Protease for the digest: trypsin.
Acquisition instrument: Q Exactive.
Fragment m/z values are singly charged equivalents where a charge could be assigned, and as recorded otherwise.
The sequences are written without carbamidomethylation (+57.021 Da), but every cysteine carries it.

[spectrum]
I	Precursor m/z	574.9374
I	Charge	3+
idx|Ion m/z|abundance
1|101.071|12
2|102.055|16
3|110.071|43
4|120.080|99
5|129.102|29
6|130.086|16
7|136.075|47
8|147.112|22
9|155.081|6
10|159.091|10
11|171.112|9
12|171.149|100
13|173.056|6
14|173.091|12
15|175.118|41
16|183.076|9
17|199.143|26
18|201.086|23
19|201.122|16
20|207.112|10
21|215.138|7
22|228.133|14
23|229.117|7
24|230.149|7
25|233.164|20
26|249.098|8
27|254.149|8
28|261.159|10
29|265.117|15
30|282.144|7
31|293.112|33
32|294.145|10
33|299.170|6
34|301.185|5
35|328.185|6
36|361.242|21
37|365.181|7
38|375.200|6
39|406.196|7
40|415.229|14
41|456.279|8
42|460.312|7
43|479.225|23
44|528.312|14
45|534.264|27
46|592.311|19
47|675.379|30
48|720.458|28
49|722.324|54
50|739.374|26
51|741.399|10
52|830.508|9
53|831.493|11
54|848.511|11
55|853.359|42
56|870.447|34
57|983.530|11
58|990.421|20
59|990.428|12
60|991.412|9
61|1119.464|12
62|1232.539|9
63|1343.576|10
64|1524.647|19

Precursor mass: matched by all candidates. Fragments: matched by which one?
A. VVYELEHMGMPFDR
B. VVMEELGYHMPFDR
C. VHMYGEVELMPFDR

Which one? A, VVYELEHMGMPFDR.

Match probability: 0.99
Assignments:
  175.118 y1 +R
  534.264 y4 +PFD
  722.324 y6 +GM
  853.359 y7 +M
  990.428 y8 +H
  1119.464 y9 +E
  1232.539 y10 +L
  1524.647 y12 +YE
  199.143 b2 +VV
  1343.576 y11-H2O
  171.149 a2
  265.117 int YE-CO
  293.112 int YE
  406.196 int YEL
  102.055 immonium E
  110.071 immonium H
  120.080 immonium F
  136.075 immonium Y